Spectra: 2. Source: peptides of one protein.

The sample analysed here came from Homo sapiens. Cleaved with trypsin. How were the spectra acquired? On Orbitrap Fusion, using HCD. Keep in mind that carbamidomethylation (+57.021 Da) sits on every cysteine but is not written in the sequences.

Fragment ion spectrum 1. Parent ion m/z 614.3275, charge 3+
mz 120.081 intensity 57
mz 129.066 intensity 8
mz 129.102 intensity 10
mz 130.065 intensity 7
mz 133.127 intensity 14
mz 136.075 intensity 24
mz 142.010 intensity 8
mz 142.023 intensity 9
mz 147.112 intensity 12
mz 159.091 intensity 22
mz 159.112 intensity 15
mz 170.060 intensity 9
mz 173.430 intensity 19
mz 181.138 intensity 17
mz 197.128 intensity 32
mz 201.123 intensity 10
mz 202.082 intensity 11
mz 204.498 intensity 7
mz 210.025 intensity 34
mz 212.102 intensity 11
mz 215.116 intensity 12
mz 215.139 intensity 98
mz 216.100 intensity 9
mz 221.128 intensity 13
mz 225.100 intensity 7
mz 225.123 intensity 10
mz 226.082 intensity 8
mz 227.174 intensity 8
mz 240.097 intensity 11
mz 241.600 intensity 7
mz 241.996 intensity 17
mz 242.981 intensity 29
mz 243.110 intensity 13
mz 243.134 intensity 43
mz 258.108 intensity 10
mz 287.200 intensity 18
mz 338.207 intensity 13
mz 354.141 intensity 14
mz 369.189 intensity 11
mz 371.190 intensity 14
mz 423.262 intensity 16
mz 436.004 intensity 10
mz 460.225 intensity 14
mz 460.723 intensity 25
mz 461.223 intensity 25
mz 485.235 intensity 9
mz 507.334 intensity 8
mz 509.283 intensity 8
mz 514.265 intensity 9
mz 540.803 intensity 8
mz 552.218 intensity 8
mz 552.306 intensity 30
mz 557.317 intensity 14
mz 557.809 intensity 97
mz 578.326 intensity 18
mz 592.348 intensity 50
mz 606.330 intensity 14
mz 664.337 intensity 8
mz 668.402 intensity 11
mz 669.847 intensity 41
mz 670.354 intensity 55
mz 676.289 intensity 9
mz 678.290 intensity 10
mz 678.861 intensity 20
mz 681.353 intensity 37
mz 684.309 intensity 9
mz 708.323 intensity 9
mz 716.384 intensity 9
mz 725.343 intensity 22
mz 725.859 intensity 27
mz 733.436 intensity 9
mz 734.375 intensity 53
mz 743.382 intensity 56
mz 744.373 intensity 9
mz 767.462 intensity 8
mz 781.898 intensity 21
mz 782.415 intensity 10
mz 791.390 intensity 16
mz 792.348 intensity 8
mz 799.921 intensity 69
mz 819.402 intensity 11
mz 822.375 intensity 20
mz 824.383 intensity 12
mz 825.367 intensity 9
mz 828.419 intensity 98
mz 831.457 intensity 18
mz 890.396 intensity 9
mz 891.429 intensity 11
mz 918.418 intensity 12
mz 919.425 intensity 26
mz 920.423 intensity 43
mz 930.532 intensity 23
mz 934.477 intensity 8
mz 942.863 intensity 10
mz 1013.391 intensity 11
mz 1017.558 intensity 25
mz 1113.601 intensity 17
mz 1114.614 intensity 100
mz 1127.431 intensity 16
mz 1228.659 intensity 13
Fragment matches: 181.14 = y1, 423.26 = y3, 552.31 = y4, 681.35 = y5, 828.42 = y6, 1017.56 = y8, 509.28 = y8 2+, 1114.61 = y9, 557.81 = y9 2+, 1228.66 = y10, 678.86 = y11 2+, 743.38 = y12 2+, 799.92 = y13 2+, 243.13 = b2, 669.85 = y11-H2O 2+, 670.35 = y11-NH3 2+, 734.38 = y12-H2O 2+, 225.12 = b2-H2O, 338.21 = b3-H2O, 215.14 = a2, 212.10 = internal NP, 215.12 = internal QN-CO, 227.17 = internal LL, 240.10 = internal EQ-H2O, 243.11 = internal QN, 258.11 = internal EQ, 287.20 = internal PGK(+4.03), 371.19 = internal LEQ, 485.24 = internal LEQN, 120.08 = F immonium
Possible peptides:
- ELLEQNPGK(+4.03)FEELER(+6.02) (confidence 99%)

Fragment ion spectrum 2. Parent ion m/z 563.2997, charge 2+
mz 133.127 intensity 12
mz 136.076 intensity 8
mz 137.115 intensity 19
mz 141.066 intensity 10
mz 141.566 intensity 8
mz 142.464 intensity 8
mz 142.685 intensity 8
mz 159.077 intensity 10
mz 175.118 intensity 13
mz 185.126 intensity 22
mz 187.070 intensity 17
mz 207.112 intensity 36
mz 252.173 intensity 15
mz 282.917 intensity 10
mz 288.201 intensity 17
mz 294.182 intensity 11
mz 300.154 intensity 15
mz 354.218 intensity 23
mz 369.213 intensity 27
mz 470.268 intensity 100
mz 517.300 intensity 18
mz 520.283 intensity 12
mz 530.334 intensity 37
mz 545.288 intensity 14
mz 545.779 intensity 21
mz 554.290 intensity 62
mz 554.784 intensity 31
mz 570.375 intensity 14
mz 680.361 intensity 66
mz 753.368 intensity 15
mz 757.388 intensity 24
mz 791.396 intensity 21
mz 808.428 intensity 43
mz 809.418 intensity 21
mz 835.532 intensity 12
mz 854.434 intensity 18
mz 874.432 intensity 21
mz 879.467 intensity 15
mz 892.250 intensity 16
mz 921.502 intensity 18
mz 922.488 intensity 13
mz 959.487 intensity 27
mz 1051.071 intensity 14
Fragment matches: 185.13 = y1, 369.21 = y3, 470.27 = y7 2+, 187.07 = b2, 300.15 = b3, 757.39 = b6, 854.43 = b7, 808.43 = y6-H2O, 809.42 = y6-NH3, 921.50 = y7-H2O, 922.49 = y7-NH3, 159.08 = a2, 554.29 = precursor-H2O 2+, 554.78 = precursor-NH3 2+, 136.08 = Y immonium
Possible peptides:
- GELQYR(+10.01)PSR(+10.01) (confidence 98%)

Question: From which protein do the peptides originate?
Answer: TBC1 domain family member 10B (TBC1D10B, Q4KMP7).

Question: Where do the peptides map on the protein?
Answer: ELLEQNPGKFEELER (378-392), GELQYRPSR (626-634).

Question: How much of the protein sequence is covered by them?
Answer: Coverage by residue: 24 of 808 (3%).